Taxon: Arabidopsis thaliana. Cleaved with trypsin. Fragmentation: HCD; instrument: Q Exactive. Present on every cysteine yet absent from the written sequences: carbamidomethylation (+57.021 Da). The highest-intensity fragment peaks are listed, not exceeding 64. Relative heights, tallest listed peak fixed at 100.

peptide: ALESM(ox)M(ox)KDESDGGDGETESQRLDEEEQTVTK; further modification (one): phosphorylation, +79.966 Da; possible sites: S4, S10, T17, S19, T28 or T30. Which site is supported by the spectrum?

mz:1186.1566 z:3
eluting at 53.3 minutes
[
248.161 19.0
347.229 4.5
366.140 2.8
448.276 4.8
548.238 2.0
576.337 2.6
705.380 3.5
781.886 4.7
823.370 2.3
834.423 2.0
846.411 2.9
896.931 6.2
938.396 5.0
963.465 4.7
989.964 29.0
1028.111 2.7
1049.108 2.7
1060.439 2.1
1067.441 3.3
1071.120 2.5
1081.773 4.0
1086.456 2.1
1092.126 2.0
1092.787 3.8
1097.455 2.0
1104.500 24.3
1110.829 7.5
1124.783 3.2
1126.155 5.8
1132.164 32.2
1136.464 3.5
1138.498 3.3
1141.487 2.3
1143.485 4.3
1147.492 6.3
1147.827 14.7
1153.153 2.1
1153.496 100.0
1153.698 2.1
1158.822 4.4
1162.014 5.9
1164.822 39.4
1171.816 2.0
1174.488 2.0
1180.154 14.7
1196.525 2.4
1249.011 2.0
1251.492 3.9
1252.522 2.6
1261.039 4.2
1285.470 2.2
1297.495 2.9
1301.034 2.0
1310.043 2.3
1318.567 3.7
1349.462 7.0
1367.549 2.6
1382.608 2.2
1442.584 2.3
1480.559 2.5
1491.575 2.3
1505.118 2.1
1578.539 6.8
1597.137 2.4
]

Assigned site S10: ALESM(ox)M(ox)KDES(ph)DGGDGETESQRLDEEEQTVTK. When tested against b8 at 938.396, b9 at 1067.441 and y24 2+ at 1367.549, the placement at S10 holds and the placement at S4 does not. The site that agrees with y17 2+ at 989.964, y20 2+ at 1104.500 and b11 at 1349.462 is S10 and not T17. Looking at y17 2+ at 989.964, y20 2+ at 1104.500 and b11 at 1349.462, the match is with S10, not with S19.

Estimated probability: 0.99
What each peak is: 248.161 is y2 +TK | 347.229 is y3 +V | 448.276 is y4 +T | 576.337 is y5 +Q | 705.380 is y6 +E | 834.423 is y7 +E | 963.465 is y8 +E | 781.886 is y13 2+ | 846.411 is y14 2+ +E | 896.931 is y15 2+ +T | 989.964 is y17 2+ +GE | 1104.500 is y20 2+ +GGD | 1162.014 is y21 2+ +D | 1310.043 is y23 2+ +ES(ph) | 1367.549 is y24 2+ +D | 1505.118 is y26 2+ +M(ox)K | 1081.773 is y28 3+ +SM(ox) | 1124.783 is y29 3+ +E | 548.238 is b5 | 823.370 is b7 +M(ox)K | 938.396 is b8 +D | 1067.441 is b9 +E | 1349.462 is b11 +S(ph)D | 1578.539 is b14 +GGD | 1297.495 is b23 2+ | 1196.525 is y22-H3PO4 2+ | 1261.039 is y23-H3PO4 2+ | 1301.034 is y23-H2O 2+ | 1318.567 is y24-H3PO4 2+ | 1382.608 is y25-H3PO4 2+ | 1136.464 is b10-H3PO4 | 1251.492 is b11-H3PO4 | 1285.470 is b11-CH4SO | 1480.559 is b14-H3PO4 | 1153.496 is prec-H3PO4 3+ | 1164.822 is prec-CH4SO 3+ | 1180.154 is prec-H2O 3+